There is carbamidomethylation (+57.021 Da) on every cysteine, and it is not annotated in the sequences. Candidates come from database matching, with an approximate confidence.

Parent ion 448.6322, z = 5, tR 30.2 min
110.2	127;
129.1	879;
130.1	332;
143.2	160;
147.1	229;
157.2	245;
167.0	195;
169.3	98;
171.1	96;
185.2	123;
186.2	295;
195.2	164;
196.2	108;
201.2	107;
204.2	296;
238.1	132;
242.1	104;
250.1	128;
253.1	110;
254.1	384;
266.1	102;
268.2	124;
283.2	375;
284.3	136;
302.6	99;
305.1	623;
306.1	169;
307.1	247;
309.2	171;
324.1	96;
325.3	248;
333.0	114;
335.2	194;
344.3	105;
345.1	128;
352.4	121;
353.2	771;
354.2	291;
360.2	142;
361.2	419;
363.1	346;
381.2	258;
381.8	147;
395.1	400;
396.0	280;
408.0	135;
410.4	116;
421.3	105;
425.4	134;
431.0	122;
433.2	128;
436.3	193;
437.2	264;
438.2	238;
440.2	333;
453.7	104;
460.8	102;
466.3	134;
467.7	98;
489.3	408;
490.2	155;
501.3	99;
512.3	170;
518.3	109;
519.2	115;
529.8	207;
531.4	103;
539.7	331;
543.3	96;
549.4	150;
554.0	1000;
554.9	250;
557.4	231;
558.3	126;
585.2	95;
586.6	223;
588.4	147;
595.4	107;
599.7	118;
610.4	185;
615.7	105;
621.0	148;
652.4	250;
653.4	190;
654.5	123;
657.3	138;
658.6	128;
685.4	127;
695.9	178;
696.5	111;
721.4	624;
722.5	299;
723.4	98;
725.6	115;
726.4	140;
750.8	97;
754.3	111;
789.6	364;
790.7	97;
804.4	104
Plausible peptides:
- RPVIEGHMGELNGKPSTMTGK	99%
Mods: none
Monoisotopic mass: 2238.1249 Da
Precursor error: -0.1 ppm
Intensity explained: 40%
Bonds covered: 16 of 20
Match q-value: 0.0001
Observed mass: 2238.125 Da
Residues whose order the peaks leave open: R1-P2, M8-G9, N12-G13, S16-T17
Fragment matches:
147.1,y1
204.2,y2
305.1,y3
436.3,y4
721.4,y7
361.2,y7++
254.1,b2
353.2,b3
466.3,b4
595.4,b5
652.4,b6
789.6,b7
489.3,b9++
554.0,b10++
610.4,b11++
695.9,b13++
539.7,b15+++
325.3,a3
129.1,a1 or y1-H2O
110.2,imm H
722.5,y7 M+1
790.7,b7 M+1

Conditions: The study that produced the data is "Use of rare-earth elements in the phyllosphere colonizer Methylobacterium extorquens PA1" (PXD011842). The sample material stems from Methylorubrum extorquens PA1. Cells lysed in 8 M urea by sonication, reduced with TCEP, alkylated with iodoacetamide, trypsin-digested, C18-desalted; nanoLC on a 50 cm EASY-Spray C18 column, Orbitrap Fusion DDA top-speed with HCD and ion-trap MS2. Sample conditions: strain: PA1; material: bacterial cells; setting: in planta (Arabidopsis thaliana phyllosphere). The sample was digested using trypsin. The mass spectrometer used was Orbitrap Fusion, with HCD as the fragmentation method. Fragment masses are of low resolution, good to about 0.5 m/z.